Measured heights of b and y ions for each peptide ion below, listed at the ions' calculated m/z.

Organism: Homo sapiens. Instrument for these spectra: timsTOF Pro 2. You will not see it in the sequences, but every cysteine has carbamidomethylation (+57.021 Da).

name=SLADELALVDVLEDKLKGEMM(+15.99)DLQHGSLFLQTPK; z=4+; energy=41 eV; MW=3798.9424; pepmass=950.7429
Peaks
244.166 ... 83 = y2
272.160 ... 68 = b3
387.187 ... 100 = b4
516.230 ... 58 = b5
586.356 ... 29 = y5
629.314 ... 63 = b6
684.885 ... 66 = y12(2+)
700.351 ... 64 = b7
733.424 ... 67 = y6
806.427 ... 64 = b15(2+)
813.435 ... 36 = b8
846.508 ... 57 = y7
912.504 ... 40 = b9
974.469 ... 36 = y17(2+)
990.562 ... 15 = y9
1038.516 ... 31 = y18(2+)
1127.621 ... 42 = y10
1337.683 ... 55 = y23(2+)
1494.265 ... 52 = y26(2+)

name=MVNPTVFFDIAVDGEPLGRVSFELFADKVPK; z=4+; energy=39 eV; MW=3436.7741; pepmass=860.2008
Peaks
231.116 ... 30 = b2
244.166 ... 47 = y2
343.234 ... 39 = y3
345.159 ... 51 = b3
402.734 ... 53 = y7(2+)
442.212 ... 18 = b4
471.329 ... 23 = y4
543.260 ... 36 = b5
586.356 ... 31 = y5
642.328 ... 68 = b6
657.393 ... 24 = y6
789.396 ... 33 = b7
796.943 ... 22 = y14(2+)
804.461 ... 32 = y7
853.485 ... 33 = y15(2+)
902.012 ... 100 = y16(2+)
917.545 ... 37 = y8
936.465 ... 41 = b8
966.533 ... 29 = y17(2+)
995.044 ... 95 = y18(2+)
1046.588 ... 26 = y9
1051.492 ... 55 = b9
1052.557 ... 63 = y19(2+)
1079.554 ... 24 = b20(2+)
1102.092 ... 60 = y20(2+)
1123.070 ... 8 = b21(2+)
1137.610 ... 43 = y21(2+)
1164.576 ... 31 = b10
1193.656 ... 16 = y10
1194.152 ... 38 = y22(2+)
1235.613 ... 31 = b11
1251.666 ... 28 = y23(2+)
1261.125 ... 41 = b23(2+)
1280.688 ... 4 = y11
1317.667 ... 11 = b24(2+)
1325.200 ... 12 = y24(2+)
1398.734 ... 38 = y25(2+)
1426.720 ... 38 = b26(2+)
1448.268 ... 17 = y26(2+)
1498.792 ... 24 = y27(2+)
1547.318 ... 23 = y28(2+)
1635.772 ... 4 = b15

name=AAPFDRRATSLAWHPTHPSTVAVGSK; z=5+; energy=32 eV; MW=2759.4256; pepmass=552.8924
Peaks
291.166 ... 53 = y3
390.235 ... 78 = y4
423.240 ... 83 = y9(2+)
461.272 ... 56 = y5
491.769 ... 100 = y10(2+)
537.278 ... 59 = b10(2+)
542.293 ... 62 = y11(2+)
560.340 ... 29 = y6
590.820 ... 80 = y12(2+)
593.820 ... 38 = b11(2+)
629.339 ... 52 = b12(2+)
658.331 ... 5 = b6
661.388 ... 77 = y7
722.378 ... 59 = b13(2+)
748.420 ... 51 = y8
790.908 ... 59 = b14(2+)
814.432 ... 30 = b7
845.473 ... 61 = y9
885.469 ... 5 = b8
889.958 ... 86 = b16(2+)
958.487 ... 39 = b17(2+)
1186.633 ... 16 = b11

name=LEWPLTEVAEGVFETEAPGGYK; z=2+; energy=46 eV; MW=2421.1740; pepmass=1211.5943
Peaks
367.198 ... 50 = y3
424.219 ... 31 = y4
429.213 ... 31 = b3
521.272 ... 100 = y5
526.266 ... 48 = b4
592.309 ... 36 = y6
639.350 ... 35 = b5
721.352 ... 32 = y7
740.398 ... 41 = b6
822.399 ... 18 = y8
869.440 ... 37 = b7
951.442 ... 37 = y9
968.509 ... 19 = b8
1039.546 ... 44 = b9
1098.510 ... 67 = y10
1168.589 ... 10 = b10
1197.579 ... 19 = y11
1225.610 ... 13 = b11
1254.600 ... 29 = y12
1324.678 ... 24 = b12
1383.643 ... 20 = y13
1454.680 ... 55 = y14
1471.747 ... 12 = b13
1682.791 ... 19 = y16

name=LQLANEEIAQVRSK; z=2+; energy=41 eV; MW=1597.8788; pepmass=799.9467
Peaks
242.150 ... 57 = b2
355.234 ... 76 = b3
390.246 ... 100 = y3
426.271 ... 60 = b4
489.314 ... 57 = y4
540.314 ... 32 = b5
617.373 ... 40 = y5
688.410 ... 73 = y6
798.399 ... 16 = b7
801.494 ... 21 = y7
911.483 ... 71 = b8
930.537 ... 36 = y8
1059.579 ... 76 = y9
1173.622 ... 62 = y10
1244.659 ... 48 = y11
1357.743 ... 54 = y12
1365.749 ... 60 = b12
1485.802 ... 34 = y13

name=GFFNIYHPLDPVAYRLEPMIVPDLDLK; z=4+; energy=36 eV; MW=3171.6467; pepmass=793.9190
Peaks
260.197 ... 80 = y2
350.697 ... 62 = y6(2+)
352.166 ... 27 = b3
375.224 ... 63 = y3
400.232 ... 38 = y7(2+)
466.208 ... 26 = b4
488.308 ... 35 = y4
570.820 ... 47 = y10(2+)
579.293 ... 35 = b5
603.335 ... 45 = y5
635.342 ... 44 = y11(2+)
700.388 ... 100 = y6
700.854 ... 40 = b12(2+)
799.456 ... 38 = y7
851.466 ... 37 = y14(2+)
879.415 ... 38 = b7
886.984 ... 44 = y15(2+)
912.540 ... 38 = y8
936.519 ... 54 = y16(2+)
952.496 ... 44 = b16(2+)
985.045 ... 43 = y17(2+)
1017.018 ... 46 = b17(2+)
1131.064 ... 48 = b19(2+)
1140.633 ... 39 = y10
1147.627 ... 18 = y20(2+)
1187.606 ... 23 = b20(2+)
1204.579 ... 21 = b10
1237.141 ... 44 = b21(2+)
1513.778 ... 5 = b26(2+)

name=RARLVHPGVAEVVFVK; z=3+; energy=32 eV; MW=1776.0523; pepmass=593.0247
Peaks
246.181 ... 23 = y2
393.250 ... 23 = y3
396.237 ... 23 = y7(2+)
444.270 ... 27 = b8(2+)
492.318 ... 35 = y4
522.808 ... 45 = y10(2+)
593.844 ... 100 = b11(2+)
596.399 ... 26 = b5
643.378 ... 77 = b12(2+)
692.912 ... 28 = b13(2+)
697.414 ... 31 = y13(2+)
720.429 ... 26 = y6
733.458 ... 25 = b6
766.446 ... 48 = b14(2+)
775.464 ... 21 = y14(2+)
791.466 ... 29 = y7
815.981 ... 33 = b15(2+)
1044.609 ... 14 = y10
1186.680 ... 25 = b11

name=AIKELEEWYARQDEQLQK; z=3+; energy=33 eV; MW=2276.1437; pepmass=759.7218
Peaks
275.171 ... 46 = y2
313.223 ... 59 = b3
388.255 ... 68 = y3
442.266 ... 81 = b4
500.261 ... 47 = b8(2+)
516.314 ... 41 = y4
555.350 ... 45 = b5
558.294 ... 78 = y9(2+)
645.357 ... 45 = y5
684.393 ... 45 = b6
732.865 ... 71 = y11(2+)
759.391 ... 63 = b12(2+)
760.384 ... 68 = y6
797.386 ... 59 = y12(2+)
813.435 ... 56 = b7
816.904 ... 65 = b13(2+)
861.908 ... 85 = y13(2+)
881.426 ... 46 = b14(2+)
888.442 ... 26 = y7
918.450 ... 74 = y14(2+)
945.455 ... 41 = b15(2+)
982.971 ... 100 = y15(2+)
999.515 ... 41 = b8
1001.997 ... 54 = b16(2+)
1047.019 ... 52 = y16(2+)
1066.026 ... 68 = b17(2+)
1162.578 ... 50 = b9
1464.723 ... 37 = y11

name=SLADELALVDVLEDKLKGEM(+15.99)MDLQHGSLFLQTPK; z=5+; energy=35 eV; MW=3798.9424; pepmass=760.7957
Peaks
387.187 ... 100 = b4
473.272 ... 49 = y4
516.230 ... 65 = b5
564.314 ... 58 = y10(2+)
629.314 ... 67 = b6
700.351 ... 82 = b7
733.424 ... 45 = y6
813.435 ... 62 = b8
933.540 ... 40 = y8
945.958 ... 85 = y16(2+)
1255.679 ... 18 = y11
1337.683 ... 65 = y23(2+)

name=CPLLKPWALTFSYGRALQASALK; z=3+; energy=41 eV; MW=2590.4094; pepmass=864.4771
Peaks
258.091 ... 73 = b2
331.234 ... 74 = y3
371.175 ... 62 = b3
484.259 ... 100 = b4
489.303 ... 21 = y5
540.307 ... 56 = b9(2+)
590.831 ... 78 = b10(2+)
612.354 ... 69 = b5
706.388 ... 66 = y13(2+)
707.881 ... 63 = b12(2+)
709.407 ... 68 = b6
789.413 ... 69 = b13(2+)
813.454 ... 73 = y15(2+)
848.973 ... 69 = y16(2+)
990.539 ... 91 = y18(2+)
1054.586 ... 91 = y19(2+)
1079.607 ... 72 = b9
1087.583 ... 47 = b19(2+)
1111.128 ... 52 = y20(2+)
1167.670 ... 55 = y21(2+)
1223.159 ... 86 = b22(2+)
1625.901 ... 7 = y15

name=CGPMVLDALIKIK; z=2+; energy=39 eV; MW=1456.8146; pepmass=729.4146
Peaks
315.112 ... 51 = b3
388.292 ... 56 = y3
446.153 ... 69 = b4
501.376 ... 100 = y4
545.221 ... 79 = b5
614.460 ... 56 = y5
658.305 ... 60 = b6
685.497 ... 39 = y6
773.332 ... 99 = b7
800.524 ... 43 = y7
844.369 ... 71 = b8
913.608 ... 60 = y8
957.453 ... 31 = b9
1012.677 ... 51 = y9
1070.537 ... 33 = b10
1143.717 ... 39 = y10
1240.770 ... 38 = y11
1297.791 ... 88 = y12